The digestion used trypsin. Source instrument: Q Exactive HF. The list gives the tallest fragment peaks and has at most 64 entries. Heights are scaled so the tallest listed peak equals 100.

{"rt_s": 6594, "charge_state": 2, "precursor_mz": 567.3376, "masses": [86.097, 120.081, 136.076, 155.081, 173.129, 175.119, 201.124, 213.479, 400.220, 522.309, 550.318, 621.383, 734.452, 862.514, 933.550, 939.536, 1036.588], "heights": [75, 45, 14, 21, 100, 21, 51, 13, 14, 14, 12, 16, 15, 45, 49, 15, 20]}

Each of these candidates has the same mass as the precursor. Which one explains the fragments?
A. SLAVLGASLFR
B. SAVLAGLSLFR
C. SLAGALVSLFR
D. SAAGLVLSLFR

The answer is C.

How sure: 99%
Interpreted peaks: 86.10 = immonium L/I; 120.08 = immonium F; 173.13 = a2; 175.12 = y1; 201.12 = b2; 400.22 = b5; 522.31 = y4; 734.45 = y6; 862.51 = y8; 933.55 = y9